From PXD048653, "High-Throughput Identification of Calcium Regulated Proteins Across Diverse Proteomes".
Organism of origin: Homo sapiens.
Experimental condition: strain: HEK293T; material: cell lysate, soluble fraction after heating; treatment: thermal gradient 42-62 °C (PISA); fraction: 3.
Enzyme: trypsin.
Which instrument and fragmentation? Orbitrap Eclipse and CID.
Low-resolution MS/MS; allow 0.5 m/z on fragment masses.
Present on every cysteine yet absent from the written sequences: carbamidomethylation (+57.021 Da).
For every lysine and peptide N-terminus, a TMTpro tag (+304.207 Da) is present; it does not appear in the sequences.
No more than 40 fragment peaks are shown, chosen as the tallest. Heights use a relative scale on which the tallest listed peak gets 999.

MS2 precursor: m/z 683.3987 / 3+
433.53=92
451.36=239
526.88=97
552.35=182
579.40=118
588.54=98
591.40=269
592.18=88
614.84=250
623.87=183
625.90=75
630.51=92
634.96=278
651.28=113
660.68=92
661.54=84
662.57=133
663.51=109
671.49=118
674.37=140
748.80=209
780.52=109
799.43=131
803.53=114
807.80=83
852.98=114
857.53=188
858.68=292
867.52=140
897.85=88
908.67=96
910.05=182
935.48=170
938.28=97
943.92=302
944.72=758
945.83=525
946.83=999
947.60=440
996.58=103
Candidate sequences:
#1 EKWESVETK 99%
Modified residues: only the fixed ones | Formula: C74[13C]21H153N15[15N]6O27 | Monoisotopic mass: 2047.1771 Da | Matched intensity: 21% | Backbone bonds with an ion: 5 of 8 | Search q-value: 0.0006 | Source protein: Dystonin (DST, Q03001) | Position in protein: 6574-6582 | Organism: Homo sapiens | Precursor neutral mass: 2047.174 Da
Peak annotations: 451.36 y1+, 526.88 b3++, 552.35 y2+, 591.40 b4++, 625.90 b5-H2O++, 634.96 b5++, 748.80 b7++, 780.52 y4+, 867.52 y5+, 996.58 y6+